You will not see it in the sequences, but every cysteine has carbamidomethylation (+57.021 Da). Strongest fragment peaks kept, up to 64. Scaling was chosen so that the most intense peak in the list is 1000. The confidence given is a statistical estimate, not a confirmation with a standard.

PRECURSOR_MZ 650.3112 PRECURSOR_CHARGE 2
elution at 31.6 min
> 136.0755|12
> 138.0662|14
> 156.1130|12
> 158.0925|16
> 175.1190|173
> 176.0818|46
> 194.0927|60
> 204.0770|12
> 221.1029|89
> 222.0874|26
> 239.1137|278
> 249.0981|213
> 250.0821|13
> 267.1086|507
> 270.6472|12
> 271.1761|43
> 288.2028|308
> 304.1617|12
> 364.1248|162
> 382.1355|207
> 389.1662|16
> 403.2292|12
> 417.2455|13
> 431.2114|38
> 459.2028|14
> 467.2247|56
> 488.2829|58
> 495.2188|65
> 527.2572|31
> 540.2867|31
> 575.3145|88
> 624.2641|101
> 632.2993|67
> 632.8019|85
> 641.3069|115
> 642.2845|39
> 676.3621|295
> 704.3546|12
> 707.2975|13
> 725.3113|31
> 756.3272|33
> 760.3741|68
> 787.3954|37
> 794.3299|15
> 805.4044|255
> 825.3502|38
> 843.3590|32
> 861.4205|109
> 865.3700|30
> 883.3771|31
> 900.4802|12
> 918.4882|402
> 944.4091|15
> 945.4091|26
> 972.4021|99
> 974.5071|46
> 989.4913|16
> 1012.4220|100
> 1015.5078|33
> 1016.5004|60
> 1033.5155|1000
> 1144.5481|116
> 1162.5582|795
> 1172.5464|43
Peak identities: 175.1190 -> y1; 288.2028 -> y2; 417.2455 -> y3; 488.2829 -> y4; 575.3145 -> y5; 676.3621 -> y6; 805.4044 -> y7; 918.4882 -> y8; 1033.5155 -> y9; 1162.5582 -> y10; 267.1086 -> b2; 382.1355 -> b3; 495.2188 -> b4; 624.2641 -> b5; 725.3113 -> b6; 883.3771 -> b8; 1012.4220 -> b9; 158.0925 -> y1-NH3; 271.1761 -> y2-NH3; 787.3954 -> y7-H2O; 900.4802 -> y8-H2O; 1015.5078 -> y9-H2O; 1144.5481 -> y10-H2O; 249.0981 -> b2-H2O; 364.1248 -> b3-H2O; 707.2975 -> b6-H2O; 794.3299 -> b7-H2O; 865.3700 -> b8-H2O; 239.1137 -> a2; 467.2247 -> a4; 641.3069 -> prec-H2O(2+); 389.1662 -> int ETSA; 431.2114 -> int LETS
Ranking:
* HEDLETSAELR 0.99
Modified residues: none
Error: -1.9 ppm
Share of listed intensity explained: 83%
Cleavages seen: 10 of 10
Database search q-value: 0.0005

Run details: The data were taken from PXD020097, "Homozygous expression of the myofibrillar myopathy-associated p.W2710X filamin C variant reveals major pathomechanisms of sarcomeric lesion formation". Taxonomy: Mus musculus. Sample conditions: material: soleus muscle fiber sarcoplasm, laser-microdissected; extract: tryptic digest. For digestion, trypsin was used. The mass spectrometer was Q Exactive.